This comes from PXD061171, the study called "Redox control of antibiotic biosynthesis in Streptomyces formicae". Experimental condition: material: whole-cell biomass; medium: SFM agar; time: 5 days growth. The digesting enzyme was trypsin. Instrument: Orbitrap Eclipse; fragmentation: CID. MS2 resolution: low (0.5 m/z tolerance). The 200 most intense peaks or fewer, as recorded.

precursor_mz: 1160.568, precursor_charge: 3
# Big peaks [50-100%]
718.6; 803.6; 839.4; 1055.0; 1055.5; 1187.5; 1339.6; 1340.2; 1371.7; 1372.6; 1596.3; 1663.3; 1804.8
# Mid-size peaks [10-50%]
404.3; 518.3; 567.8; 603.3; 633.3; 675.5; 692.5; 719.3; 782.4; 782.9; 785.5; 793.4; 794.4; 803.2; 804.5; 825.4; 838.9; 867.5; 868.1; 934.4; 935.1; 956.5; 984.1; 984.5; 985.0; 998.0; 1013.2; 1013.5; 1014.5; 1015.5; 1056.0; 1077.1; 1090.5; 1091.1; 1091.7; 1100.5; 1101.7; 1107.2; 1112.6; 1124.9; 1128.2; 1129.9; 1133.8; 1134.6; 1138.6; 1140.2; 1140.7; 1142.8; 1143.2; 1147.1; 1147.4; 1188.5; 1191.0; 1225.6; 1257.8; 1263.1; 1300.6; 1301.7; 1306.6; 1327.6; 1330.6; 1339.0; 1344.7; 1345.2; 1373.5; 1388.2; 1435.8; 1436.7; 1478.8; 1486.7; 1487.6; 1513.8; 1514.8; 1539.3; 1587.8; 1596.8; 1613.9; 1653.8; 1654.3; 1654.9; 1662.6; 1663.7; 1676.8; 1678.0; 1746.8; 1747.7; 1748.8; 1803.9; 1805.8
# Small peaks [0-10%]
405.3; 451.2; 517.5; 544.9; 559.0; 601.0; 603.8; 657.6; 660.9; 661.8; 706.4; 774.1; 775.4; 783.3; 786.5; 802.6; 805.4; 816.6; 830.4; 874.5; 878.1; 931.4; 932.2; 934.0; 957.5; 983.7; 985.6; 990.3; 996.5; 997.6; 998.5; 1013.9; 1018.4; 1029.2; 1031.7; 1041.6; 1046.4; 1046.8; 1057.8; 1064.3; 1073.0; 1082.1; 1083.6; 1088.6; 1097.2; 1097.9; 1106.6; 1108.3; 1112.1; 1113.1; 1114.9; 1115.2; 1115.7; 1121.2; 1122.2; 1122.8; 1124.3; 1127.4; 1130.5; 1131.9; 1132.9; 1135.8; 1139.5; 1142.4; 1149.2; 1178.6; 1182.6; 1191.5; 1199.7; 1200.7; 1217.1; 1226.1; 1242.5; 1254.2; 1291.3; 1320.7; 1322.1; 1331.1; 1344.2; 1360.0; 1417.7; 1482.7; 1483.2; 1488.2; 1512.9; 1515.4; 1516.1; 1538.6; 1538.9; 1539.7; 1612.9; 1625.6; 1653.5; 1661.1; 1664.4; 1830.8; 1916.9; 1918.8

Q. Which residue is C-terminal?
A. Residue: arginine (R).

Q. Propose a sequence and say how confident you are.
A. [+304.2071]-VLGTQPPHADDQLGPYDALSSGYSSLTDDR
Match confidence: 99%

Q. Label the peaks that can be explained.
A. b(1) at 404.3 | b(2) at 517.5 | b(8)^2+ at 567.8 | b(9)^2+ at 603.3 | b(10)^2+ at 660.9 | b(4) at 675.5 | y(6) at 706.4 | b(11)^2+ at 718.6 | b(12)^2+ at 782.4 | b(5)-H2O at 785.5 | y(7) at 793.4 | y(7) isotope at 794.4 | b(5) at 803.6 | b(5) isotope at 804.5 | y(15)^2+ at 825.4 | b(13)^2+ at 839.4 | b(14)^2+ at 867.5 | y(8) at 956.5 | y(8) isotope at 957.5 | y(9) at 1013.5 | b(17)^2+ at 1055.0 | b(18)^2+ at 1090.5 | y(10) at 1100.5 | y(10) isotope at 1101.7 | b(8) at 1134.6 | b(8) isotope at 1135.8 | b(19)^2+ at 1147.4 | y(11) at 1187.5 | y(11) isotope at 1188.5 | b(20)^2+ at 1191.0 | y(12) at 1300.6 | y(12) isotope at 1301.7 | b(10) at 1320.7 | y(25)^2+ at 1339.6 | b(23)^2+ at 1344.2 | y(13) at 1371.7 | y(13) isotope at 1372.6 | b(11)-H2O at 1417.7 | b(11) at 1435.8 | b(11) isotope at 1436.7 | y(14) at 1486.7 | b(26)^2+ at 1488.2 | b(28)^2+ at 1596.3 | b(29)^2+ at 1653.5 | b(13) at 1676.8 | y(16) at 1746.8 | y(17) at 1803.9 | y(18) at 1916.9

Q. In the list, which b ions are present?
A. b1, b2, b4, b5, b8, b9, b10, b11, b12, b13, b14, b17, b18, b19, b20, b23, b26, b28 and b29.

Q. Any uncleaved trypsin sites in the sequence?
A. Count: 0.

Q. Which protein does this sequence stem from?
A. Putative penicillin acylase (KY5_1558c, A0A291Q500), residues 76 to 105.

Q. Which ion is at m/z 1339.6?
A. m/z 1339.6: y(25)^2+, the last 25 residues (PPHADDQLGPYDALSSGYSSLTDDR), charge 2+.